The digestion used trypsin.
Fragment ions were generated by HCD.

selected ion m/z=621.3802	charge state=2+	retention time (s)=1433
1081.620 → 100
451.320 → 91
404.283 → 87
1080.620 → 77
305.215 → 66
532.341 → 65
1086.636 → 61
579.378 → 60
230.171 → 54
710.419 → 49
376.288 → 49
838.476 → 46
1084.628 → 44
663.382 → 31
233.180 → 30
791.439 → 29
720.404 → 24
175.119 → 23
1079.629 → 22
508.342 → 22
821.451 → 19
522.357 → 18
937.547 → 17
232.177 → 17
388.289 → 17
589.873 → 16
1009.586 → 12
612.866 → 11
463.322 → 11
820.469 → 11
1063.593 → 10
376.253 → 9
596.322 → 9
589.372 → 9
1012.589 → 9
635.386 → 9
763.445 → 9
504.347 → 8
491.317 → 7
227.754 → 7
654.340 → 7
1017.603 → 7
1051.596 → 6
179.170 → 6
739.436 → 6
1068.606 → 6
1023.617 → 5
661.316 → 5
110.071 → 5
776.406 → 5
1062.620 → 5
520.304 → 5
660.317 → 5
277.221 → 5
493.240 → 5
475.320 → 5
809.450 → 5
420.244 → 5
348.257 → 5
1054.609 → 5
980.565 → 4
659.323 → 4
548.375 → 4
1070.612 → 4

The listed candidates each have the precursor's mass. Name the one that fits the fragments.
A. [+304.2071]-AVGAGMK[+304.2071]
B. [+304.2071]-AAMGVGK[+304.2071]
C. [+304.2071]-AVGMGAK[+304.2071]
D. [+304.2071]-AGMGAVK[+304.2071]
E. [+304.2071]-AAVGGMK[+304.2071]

C, sequence [+304.2071]-AVGMGAK[+304.2071]. Matched b and y fragment ions: 6 for A, 4 for B, 10 for C, 3 for D and 3 for E.

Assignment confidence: high
Fragment matches:
y1: 451.320
tag ion: 305.215
b3: 532.341
y3: 579.378
y4: 710.419
b4: 663.382
b6: 791.439
b5: 720.404
y2: 522.357
p-NH3^2: 612.866
b1: 376.253
a4: 635.386
a6: 763.445
a3: 504.347
b2: 475.320
a1: 348.257